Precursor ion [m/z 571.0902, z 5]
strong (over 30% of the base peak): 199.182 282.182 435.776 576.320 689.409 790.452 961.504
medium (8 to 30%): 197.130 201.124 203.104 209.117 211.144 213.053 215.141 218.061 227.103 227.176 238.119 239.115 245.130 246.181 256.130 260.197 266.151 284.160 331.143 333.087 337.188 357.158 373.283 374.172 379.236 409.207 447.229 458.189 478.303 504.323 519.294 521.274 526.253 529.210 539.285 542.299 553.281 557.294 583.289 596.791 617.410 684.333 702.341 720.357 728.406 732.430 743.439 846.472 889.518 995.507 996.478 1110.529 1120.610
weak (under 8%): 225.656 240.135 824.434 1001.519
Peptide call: TTAPSVYPLAPVC[Carbamidomethyl]GDTTGSSVTLGC[Carbamidomethyl]LVK (90%)
Mods: carbamidomethylation on C13 and carbamidomethylation on C25 | Elemental formula: C123H203N31O42S2 | Precursor error: +0.1 ppm | Matched intensity: 48% | Bonds covered: 11 of 27 | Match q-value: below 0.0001 | Neutral mass: 2850.415 Da | Order not shown by the fragments: A3-V6, P8-A10, P11-T17, G18-S20, C25-L26, V27-K28
Annotation: 203.104 -> b2, 246.181 -> y2, 256.130 -> b3-H2O, 266.151 -> internal PSV-H2O, 282.182 -> internal PLA, 284.160 -> internal PSV, 331.143 -> internal LGC[Carbamidomethyl], 333.087 -> internal C[Carbamidomethyl]GD, 357.158 -> internal PVC[Carbamidomethyl], 379.236 -> internal PLAP, 478.303 -> internal PLAPV, 519.294 -> y4, 529.210 -> internal PVC[Carbamidomethyl]GD, 539.285 -> b6-H2O, 557.294 -> b6, 576.320 -> y5, 689.409 -> y6, 702.341 -> b7-H2O, 720.357 -> b7, 790.452 -> y7, 889.518 -> y8, 1001.519 -> b10, 1120.610 -> y11

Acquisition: The peptides result from digestion with trypsin. Tandem mass spectra were obtained on Q Exactive HF by means of HCD fragmentation.